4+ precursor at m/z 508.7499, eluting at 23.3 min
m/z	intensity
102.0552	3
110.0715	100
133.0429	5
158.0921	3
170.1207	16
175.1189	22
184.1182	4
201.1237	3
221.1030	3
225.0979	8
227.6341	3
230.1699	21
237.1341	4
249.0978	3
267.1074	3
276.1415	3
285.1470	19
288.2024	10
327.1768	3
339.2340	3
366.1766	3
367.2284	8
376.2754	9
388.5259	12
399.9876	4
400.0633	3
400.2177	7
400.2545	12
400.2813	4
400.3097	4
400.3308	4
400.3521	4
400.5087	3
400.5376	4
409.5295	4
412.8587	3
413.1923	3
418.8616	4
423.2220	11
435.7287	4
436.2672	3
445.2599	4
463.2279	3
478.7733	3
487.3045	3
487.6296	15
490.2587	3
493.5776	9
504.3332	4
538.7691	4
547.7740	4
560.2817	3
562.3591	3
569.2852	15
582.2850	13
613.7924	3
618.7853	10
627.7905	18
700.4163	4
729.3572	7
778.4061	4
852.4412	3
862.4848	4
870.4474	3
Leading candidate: (tmt)-HSDITSHSC(cam)PPVEHVT [60%] / none of these [40%]
Identified fragments:
778.4061 → y7
367.2284 → b1
184.1182 → b1++
227.6341 → b2++
569.2852 → b3
285.1470 → b3++
870.4474 → b6
435.7287 → b6++
547.7740 → b8++
627.7905 → b9++
418.8616 → b9+++
102.0552 → y1-H2O
201.1237 → y2-H2O
276.1415 → b3-H2O++
852.4412 → b6-H2O
538.7691 → b8-H2O++
618.7853 → b9-H2O++
339.2340 → a1
225.0979 → internal-SH
237.1341 → internal-HV
249.0978 → internal-EH-H2O
267.1074 → internal-EH
366.1766 → internal-VEH
423.2220 → internal-PPVE
463.2279 → internal-PVEH
560.2817 → internal-PPVEH
110.0715 → H immonium
133.0429 → C(cam) immonium
230.1699 → cleaved tag

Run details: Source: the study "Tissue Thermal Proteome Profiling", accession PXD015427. The biological material was derived from Rattus norvegicus. Digest: trypsin. Acquisition details: instrument Q Exactive, fragmentation HCD.